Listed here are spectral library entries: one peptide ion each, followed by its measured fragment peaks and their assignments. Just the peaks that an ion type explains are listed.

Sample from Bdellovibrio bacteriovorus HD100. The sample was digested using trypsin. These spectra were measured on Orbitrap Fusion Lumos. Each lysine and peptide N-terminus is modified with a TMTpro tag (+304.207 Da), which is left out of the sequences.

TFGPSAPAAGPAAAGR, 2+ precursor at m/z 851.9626
226.118 <39> int. AGP
232.140 <29> y2
240.134 <49> int. APA
286.150 <38> y3-NH3
297.155 <71> int. PAAG
303.177 <69> y3
305.214 <190> cleaved tag
368.193 <80> int. PAAAG
374.213 <125> y4
378.267 <116> a1
406.262 <871> b1
419.731 <23> y10^2+
445.253 <20> y5
465.245 <76> int. PAAGPA
525.279 <48> y6-NH3
525.336 <143> a2
535.319 <62> b2-H2O
542.304 <148> y6
553.331 <439> b2
582.302 <93> y7-NH3
599.325 <254> y7
610.352 <463> b3
653.335 <41> y8-NH3
670.362 <185> y8
741.399 <59> y9
766.441 <60> a5
776.426 <69> b5-H2O
794.437 <292> b5
821.426 <209> y10-NH3
837.478 <180> a6
838.452 <999> y10
842.958 <245> parent-H2O^2+
847.463 <163> b6-H2O
865.472 <614> b6
909.489 <256> y11
996.516 <104> y12
1005.564 <53> a8
1033.561 <169> b8
1075.561 <30> y13-H2O
1093.573 <689> y13
1104.600 <196> b9
1133.565 <52> y14-NH3
1150.595 <899> y14
1161.622 <181> b10
1279.654 <25> y15-H2O
1280.634 <23> y15-NH3
1297.663 <995> y15
1400.744 <44> b13
Reliability: 99%

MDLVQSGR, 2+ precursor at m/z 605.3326
302.146 <132> y3-NH3
305.214 <375> cleaved tag
319.171 <115> y3
436.258 <108> b1
447.231 <132> y4
551.281 <370> b2
659.382 <999> y6
664.365 <530> b3
763.433 <380> b4
774.408 <131> y7
Reliability: 98%

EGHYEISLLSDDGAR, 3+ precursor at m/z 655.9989
110.071 <141> imm(H)
136.075 <246> imm(Y)
175.118 <54> y1
201.123 <21> int. IS
265.117 <37> int. YE-CO
286.151 <17> y3-NH3
293.112 <66> int. YE
303.177 <387> y3
314.672 <732> b3^2+
396.203 <365> b4^2+
418.203 <201> y4
434.256 <82> b1
451.719 <34> b5-H2O^2+
460.724 <999> b5^2+
491.278 <294> b2
517.266 <117> b6^2+
533.230 <47> y5
551.777 <370> b7-H2O^2+
560.782 <126> b7^2+
600.342 <130> a3
603.235 <24> y6-NH3
608.319 <30> b8-H2O^2+
620.262 <280> y6
628.336 <506> b3
715.334 <12> y7-H2O
716.322 <16> y7-NH3
733.346 <327> y7
763.404 <15> a4
791.400 <45> b4
846.430 <195> y8
892.444 <13> a5
915.451 <35> y9-H2O
920.440 <66> b5
933.461 <524> y9
1028.532 <17> y10-H2O
1046.545 <250> y10
1157.579 <41> y11-H2O
1175.587 <183> y11
1338.653 <80> y12
Reliability: 99%